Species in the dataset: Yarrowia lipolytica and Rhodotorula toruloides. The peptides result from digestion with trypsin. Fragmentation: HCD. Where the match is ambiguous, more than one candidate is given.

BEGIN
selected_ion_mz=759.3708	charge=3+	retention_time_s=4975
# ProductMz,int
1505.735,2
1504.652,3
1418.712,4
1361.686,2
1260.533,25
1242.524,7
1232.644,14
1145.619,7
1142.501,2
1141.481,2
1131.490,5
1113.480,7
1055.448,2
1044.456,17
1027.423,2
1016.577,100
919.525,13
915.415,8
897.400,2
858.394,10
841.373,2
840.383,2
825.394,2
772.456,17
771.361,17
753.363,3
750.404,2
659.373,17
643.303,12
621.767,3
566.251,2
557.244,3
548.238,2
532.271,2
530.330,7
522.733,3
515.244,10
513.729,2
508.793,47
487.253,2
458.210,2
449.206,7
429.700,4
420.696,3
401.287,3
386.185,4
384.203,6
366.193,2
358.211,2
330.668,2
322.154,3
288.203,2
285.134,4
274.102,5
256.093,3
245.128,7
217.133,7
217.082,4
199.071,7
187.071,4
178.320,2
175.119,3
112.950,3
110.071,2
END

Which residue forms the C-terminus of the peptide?
Arginine [R].

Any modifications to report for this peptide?
None.

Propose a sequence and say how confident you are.
HFVMQQSGESEPFIEEILR
How sure: 0.99
Close rivals: none close

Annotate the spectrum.
110.071 imm. H
175.119 y1+
187.071 int GE
199.071 int ES-H2O
217.082 int ES
217.133 int PF-CO
245.128 int PF
256.093 int SGE-H2O
274.102 int SGE
285.134 b2+
288.203 y2+
322.154 b5++
358.211 int PFI
366.193 b3-H2O+
384.203 b3+
386.185 b6++
401.287 y3+
420.696 b7-H2O++
429.700 b7++
449.206 b8-H2O++
458.210 b8++
487.253 a4+
508.793 y8++
513.729 b9-H2O++
515.244 b4+
522.733 b9++
530.330 y4+
557.244 b10-H2O++
566.251 b10++
621.767 b11-H2O++
643.303 b5+
659.373 y5+
771.361 b6+
772.456 y6+
840.383 b7-H2O+
841.373 b7-NH3+
858.394 b7+
897.400 b8-H2O+
915.415 b8+
919.525 y7+
1016.577 y8+
1027.423 b9-NH3+
1044.456 b9+
1113.480 b10-H2O+
1131.490 b10+
1145.619 y9+
1232.644 y10+
1242.524 b11-H2O+
1260.533 b11+
1361.686 y11+
1418.712 y12+
1504.652 b13+

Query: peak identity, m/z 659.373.
Identity of m/z 659.373: y5+ - the last 5 residues (EEILR), charge 1+.

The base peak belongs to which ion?
The signal at m/z 1016.577 is annotated y8+: the last 8 residues (PFIEEILR), charge 1+.